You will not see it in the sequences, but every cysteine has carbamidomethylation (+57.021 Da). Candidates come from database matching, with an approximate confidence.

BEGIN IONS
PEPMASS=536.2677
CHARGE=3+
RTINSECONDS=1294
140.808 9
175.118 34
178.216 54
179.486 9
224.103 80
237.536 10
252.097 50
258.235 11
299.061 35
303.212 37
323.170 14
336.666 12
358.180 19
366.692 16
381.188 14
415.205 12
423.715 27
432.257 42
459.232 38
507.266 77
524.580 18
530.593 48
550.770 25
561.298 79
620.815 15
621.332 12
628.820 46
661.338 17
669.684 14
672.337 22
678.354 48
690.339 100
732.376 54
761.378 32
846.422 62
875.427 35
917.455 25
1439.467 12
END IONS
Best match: D[Dehydrated]GPVRPQNAEEEKR [high, 85%]; or something unlisted [very low, 15%]
Calculated mass: 1605.7859 Da
Precursor error: -2.9 ppm
Explained intensity: 82%
Bonds covered: 10 of 13
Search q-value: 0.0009
Protein: Zinc transporter SLC39A7 (SLC39A7, Q92504)
Organism: Homo sapiens
Measured neutral mass: 1605.781 Da
Marked peaks:
175.118,y1
303.212,y2
432.257,y3
561.298,y4
690.339,y5
761.378,y6
381.188,y6++
875.427,y7
550.770,y9++
628.820,y10++
678.354,y11++
252.097,b3
507.266,b5
732.376,b7
366.692,b7++
846.422,b8
423.715,b8++
917.455,b9
459.232,b9++
672.337,y5-H2O
336.666,y5-H2O++
358.180,b7-NH3++
415.205,b8-NH3++
224.103,a3
530.593,parent-NH3+++

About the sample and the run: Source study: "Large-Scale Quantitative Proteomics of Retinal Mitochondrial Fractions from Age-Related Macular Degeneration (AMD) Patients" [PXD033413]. The sample was obtained from Homo sapiens. Protease for the digest: trypsin. Source instrument: Orbitrap Fusion Lumos.